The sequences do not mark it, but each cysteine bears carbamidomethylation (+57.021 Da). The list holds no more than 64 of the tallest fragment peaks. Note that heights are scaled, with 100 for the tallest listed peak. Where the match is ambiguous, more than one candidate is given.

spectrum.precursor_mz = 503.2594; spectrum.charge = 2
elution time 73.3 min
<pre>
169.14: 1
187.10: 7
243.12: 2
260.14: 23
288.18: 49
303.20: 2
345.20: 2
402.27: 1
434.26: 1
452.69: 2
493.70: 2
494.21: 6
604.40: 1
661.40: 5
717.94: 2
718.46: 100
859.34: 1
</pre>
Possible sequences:
- TWGGGIMGVK, high
Share of listed intensity explained: 91% | Cleavages seen: 5 of 9 | Residues whose order the peaks leave open: G4-I6, G8-K10
Peak assignments: y(3) = 303.20, y(4) = 434.26, y(7) = 661.40, y(8) = 718.46, y(9)^2 = 452.69, b(2) = 288.18, b(3) = 345.20, a(2) = 260.14, prec-H2O^2 = 494.21

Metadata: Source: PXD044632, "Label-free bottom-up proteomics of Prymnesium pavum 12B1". Organism(s): Prymnesium parvum. The sample: strain: 12B1; material: lyophilized cell pellet; extract: tryptic peptides (urea/SDS lysate). Protease: trypsin. Acquired on Orbitrap Fusion with CID. Fragments were measured at unit resolution, so match them within 0.5 m/z.